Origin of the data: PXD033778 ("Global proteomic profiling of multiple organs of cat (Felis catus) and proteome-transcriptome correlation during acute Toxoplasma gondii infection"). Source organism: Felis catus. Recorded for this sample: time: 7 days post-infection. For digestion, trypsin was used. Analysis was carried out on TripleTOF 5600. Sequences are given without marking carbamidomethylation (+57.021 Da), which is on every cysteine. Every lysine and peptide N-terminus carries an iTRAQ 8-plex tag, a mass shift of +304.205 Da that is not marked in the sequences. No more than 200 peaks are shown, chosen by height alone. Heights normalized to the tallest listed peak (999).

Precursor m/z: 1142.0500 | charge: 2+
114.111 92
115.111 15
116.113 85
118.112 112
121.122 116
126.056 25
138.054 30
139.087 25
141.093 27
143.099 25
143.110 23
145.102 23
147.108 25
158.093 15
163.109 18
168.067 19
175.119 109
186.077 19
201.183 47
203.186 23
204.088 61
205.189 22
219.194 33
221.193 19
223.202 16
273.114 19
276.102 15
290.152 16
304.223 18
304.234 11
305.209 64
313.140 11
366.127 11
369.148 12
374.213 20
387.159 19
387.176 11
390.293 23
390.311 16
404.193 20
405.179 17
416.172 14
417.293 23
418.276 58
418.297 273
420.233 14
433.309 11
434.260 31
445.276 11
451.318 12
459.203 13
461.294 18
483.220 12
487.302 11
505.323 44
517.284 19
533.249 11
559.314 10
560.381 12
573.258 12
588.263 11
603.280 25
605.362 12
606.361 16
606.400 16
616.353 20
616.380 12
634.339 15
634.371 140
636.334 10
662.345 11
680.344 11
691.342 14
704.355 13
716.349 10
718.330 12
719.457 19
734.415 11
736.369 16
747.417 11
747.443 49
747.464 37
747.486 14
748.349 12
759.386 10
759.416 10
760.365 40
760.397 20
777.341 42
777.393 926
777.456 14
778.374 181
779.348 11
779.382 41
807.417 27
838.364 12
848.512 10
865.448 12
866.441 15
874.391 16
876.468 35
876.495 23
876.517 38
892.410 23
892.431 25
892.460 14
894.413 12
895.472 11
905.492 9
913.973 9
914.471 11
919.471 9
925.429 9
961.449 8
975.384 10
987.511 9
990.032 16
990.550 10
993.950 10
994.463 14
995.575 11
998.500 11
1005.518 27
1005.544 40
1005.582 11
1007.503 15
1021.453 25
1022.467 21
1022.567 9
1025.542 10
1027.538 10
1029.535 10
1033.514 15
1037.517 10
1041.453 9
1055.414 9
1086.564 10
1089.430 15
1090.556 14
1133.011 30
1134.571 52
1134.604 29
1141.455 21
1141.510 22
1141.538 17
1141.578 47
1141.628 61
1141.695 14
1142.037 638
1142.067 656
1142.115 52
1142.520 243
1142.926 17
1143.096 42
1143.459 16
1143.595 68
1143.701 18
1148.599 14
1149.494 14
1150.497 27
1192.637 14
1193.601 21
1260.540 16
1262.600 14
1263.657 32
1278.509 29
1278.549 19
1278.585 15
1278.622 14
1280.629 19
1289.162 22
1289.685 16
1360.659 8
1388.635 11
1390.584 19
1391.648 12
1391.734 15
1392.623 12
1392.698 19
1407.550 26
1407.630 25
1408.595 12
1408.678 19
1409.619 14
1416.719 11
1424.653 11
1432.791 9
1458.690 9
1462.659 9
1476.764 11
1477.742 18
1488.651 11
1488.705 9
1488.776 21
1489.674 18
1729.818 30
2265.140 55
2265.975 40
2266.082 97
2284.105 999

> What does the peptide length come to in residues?
It contains 16 residues.

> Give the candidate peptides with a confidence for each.
ISEIEEEQEDPYLNDR
Conf.: 99%
Also possible: n/a

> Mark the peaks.
114.111 tag reporter | 115.111 tag reporter | 116.113 tag reporter | 118.112 tag reporter | 121.122 tag reporter | 158.093 y1-NH3 | 175.119 y1 | 273.114 y2-NH3 | 387.159 y3-NH3 | 404.193 y3 | 418.297 b1 | 505.323 b2 | 603.280 int PYLND | 616.353 b3-H2O | 634.371 b3 | 680.344 y5 | 719.457 a4 | 747.464 b4 | 759.386 y6-H2O | 760.365 y6-NH3 | 777.393 y6 | 874.391 y7-H2O | 876.495 b5 | 892.410 y7 | 987.511 b6-H2O | 1005.544 b6 | 1021.453 y8 | 1134.571 b7 | 1149.494 y9 | 1260.540 y10-H2O | 1278.549 y10 | 1390.584 y11-NH3 | 1488.705 b10-H2O | 1489.674 b10-NH3

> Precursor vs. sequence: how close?
We calculate m/z 1142.0501, so the error is -0.1 ppm.

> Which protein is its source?
Fibulin-1 (FBLN1, A0ABI7Y0U6), residues 166 to 181.

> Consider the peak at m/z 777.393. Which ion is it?
m/z 777.393: y6, the last 6 residues (PYLNDR), charge 1+.